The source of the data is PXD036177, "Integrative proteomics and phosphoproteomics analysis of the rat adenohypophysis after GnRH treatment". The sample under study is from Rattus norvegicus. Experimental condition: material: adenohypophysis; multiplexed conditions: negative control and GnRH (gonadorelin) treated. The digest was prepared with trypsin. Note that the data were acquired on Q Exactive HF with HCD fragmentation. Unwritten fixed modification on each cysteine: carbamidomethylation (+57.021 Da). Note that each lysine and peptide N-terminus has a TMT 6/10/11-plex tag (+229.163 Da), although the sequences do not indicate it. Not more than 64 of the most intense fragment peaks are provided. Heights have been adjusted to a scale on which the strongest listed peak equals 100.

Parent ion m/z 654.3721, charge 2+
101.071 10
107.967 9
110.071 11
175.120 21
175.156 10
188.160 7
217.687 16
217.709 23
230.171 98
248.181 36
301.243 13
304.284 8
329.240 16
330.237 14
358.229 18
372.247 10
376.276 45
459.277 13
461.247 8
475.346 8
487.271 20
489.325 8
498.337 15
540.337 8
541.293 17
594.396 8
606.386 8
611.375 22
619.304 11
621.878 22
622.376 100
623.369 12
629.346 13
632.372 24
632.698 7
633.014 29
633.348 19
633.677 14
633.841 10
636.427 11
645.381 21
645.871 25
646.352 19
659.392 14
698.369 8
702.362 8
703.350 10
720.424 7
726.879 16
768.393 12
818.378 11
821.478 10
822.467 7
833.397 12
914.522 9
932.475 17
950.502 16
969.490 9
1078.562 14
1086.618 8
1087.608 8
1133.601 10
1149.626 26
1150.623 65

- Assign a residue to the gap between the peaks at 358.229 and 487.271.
  Observed 129.042, residue mass 129.043, matched to glutamate (E).

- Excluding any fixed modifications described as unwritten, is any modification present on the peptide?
  No modifications to list.

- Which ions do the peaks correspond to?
  y1 +K (376.28), y2 +V (475.35), y3 +M (606.39), y4 +N (720.42), y5 +T (821.48), y6 +E (950.50), b1 +Q (358.23), b2 +E (487.27), b4 +TN (702.36), b5 +M (833.40), b6 +V (932.48), a1 (330.24), a2 (459.28), precursor-NH3^2 (645.87), Imm-Q (101.07), cleaved tag (230.17)

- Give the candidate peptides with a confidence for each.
  1. QETNMVK (prob. 99%)